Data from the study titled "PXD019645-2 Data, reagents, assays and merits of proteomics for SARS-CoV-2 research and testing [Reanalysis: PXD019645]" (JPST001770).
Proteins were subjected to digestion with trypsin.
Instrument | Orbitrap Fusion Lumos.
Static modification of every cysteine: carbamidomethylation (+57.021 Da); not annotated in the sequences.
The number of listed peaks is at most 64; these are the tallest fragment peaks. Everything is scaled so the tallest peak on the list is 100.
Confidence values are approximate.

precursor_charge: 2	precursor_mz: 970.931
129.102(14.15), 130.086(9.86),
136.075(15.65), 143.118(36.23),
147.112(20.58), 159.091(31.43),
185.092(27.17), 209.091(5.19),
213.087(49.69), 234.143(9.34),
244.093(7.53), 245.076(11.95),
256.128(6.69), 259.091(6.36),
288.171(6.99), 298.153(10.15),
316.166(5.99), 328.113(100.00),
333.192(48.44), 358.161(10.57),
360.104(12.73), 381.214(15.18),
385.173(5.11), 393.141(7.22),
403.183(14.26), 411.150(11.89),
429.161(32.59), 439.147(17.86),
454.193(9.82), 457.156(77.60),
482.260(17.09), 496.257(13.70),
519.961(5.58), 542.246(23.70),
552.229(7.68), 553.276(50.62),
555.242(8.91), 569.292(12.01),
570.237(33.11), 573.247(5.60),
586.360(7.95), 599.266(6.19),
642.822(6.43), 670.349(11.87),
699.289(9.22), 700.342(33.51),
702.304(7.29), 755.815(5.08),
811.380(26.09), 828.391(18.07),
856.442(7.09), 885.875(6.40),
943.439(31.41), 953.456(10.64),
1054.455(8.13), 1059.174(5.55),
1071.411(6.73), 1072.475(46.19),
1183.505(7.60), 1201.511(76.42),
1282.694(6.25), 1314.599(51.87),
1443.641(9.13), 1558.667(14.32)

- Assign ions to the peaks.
  147.112: y1 +K
333.192: y2 +W
496.257: y3 +Y
553.276: y4 +G
700.342: y5 +F
828.391: y6 +Q
943.439: y7 +D
1072.475: y8 +E
1201.511: y9 +E
1314.599: y10 +L
1443.641: y11 +E
1558.667: y12 +D
885.875: y14^2 +PD
129.102: y1-H2O
130.086: y1-NH3
316.166: y2-NH3
811.380: y6-NH3
1054.455: y8-H2O
1183.505: y9-H2O
143.118: a2
185.092: PD-CO internal
213.087: PD internal
244.093: DQ internal
245.076: DE internal
259.091: EE internal
328.113: PDD internal
358.161: DEL internal
360.104: DDE internal
457.156: PDDE internal
570.237: PDDEL internal
136.075: imm Y
159.091: imm W

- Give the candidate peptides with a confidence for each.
  #1 GLPDDELEEDQFGYWK: firm

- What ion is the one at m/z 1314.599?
  It is y10 at m/z 1314.599: the last 10 residues (LEEDQFGYWK), charge 1+.

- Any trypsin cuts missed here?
  Missed cleavages: none.

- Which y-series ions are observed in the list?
  y1, y2, y3, y4, y5, y6, y7, y8, y9, y10, y11, y12 and y14.